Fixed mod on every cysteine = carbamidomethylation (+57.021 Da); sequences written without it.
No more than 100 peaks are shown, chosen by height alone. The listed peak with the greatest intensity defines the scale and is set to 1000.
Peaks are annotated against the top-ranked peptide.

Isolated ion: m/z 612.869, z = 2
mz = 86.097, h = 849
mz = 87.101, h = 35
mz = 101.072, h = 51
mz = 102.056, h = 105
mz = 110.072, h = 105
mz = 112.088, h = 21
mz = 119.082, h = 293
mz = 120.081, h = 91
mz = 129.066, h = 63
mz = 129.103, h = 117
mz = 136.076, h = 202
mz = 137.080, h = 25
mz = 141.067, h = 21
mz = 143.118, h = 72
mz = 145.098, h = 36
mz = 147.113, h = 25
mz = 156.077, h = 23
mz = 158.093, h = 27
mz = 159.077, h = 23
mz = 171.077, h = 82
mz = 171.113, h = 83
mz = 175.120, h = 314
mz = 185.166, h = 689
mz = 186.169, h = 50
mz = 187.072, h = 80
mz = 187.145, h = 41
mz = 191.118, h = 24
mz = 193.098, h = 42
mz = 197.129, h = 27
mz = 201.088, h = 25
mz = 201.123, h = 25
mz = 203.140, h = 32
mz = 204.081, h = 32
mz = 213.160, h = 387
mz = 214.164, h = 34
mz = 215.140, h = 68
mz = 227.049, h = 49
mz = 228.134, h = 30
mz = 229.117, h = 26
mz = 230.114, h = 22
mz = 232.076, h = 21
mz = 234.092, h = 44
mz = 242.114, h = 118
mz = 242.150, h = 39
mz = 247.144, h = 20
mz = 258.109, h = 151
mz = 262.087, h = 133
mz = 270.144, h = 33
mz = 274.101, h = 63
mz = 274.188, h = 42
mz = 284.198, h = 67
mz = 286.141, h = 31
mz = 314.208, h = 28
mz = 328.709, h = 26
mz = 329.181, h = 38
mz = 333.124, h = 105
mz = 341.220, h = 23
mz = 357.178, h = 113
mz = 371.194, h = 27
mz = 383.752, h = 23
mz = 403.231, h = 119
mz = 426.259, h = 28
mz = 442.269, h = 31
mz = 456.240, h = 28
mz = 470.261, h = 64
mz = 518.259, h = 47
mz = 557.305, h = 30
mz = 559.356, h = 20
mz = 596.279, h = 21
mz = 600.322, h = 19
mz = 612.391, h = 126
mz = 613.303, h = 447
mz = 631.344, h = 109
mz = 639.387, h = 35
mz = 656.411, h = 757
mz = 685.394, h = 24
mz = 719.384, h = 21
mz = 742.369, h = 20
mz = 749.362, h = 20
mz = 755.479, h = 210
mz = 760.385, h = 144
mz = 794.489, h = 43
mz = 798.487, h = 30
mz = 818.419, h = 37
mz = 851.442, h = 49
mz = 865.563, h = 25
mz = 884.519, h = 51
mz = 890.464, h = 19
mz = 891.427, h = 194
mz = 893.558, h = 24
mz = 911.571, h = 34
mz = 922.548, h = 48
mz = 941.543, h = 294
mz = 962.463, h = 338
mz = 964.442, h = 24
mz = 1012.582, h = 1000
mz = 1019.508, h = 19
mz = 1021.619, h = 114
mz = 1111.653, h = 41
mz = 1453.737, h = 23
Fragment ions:
1012.582,y10
86.097,immonium L/I
656.411,y6
185.166,a2
213.160,b2
175.120,y1
941.543,y9
755.479,y7
258.109,int(AGE)
357.178,int(VAGE)
102.056,immonium E
171.113,int(VA)
187.072,int(GE)
143.118,int(VA-CO)
215.140,int(TI)
284.198,b3
470.261,b5
129.066,int(AG)
101.072,int(AG-CO)
884.519,y8
186.169,a2 iso1
274.188,y2
187.145,int(TI-CO)
1111.653,y11
87.101,immonium L/I iso1
639.387,y6-NH3
214.164,b2 iso1
270.144,int(PAT)
442.269,a5
286.141,int(GEV)
228.134,int(VAG)
314.208,int(TIV)
197.129,int(VP)
158.093,y1-NH3
229.117,int(EV)
328.709,y6(2+)
201.123,int(EV-CO)
341.220,b4
159.077,int(GE-CO)
112.088,immonium R-NH3
559.356,y5
Top hit: IVAGEVPATIVR - 99%
Mods: none | Calculated monoisotopic mass: 1223.7238 Da | Share of listed intensity explained: 60% | Bonds covered: 9 of 11 | Precursor neutral mass: 1223.723 Da

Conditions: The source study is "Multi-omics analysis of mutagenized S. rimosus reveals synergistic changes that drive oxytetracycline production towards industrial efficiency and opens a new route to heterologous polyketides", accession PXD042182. Sample from Streptomyces rimosus subsp. rimosus. enzyme=trypsin. The peptides were measured on Q Exactive HF. Fragment peaks have been charge-reduced to 1+ wherever their charge could be determined.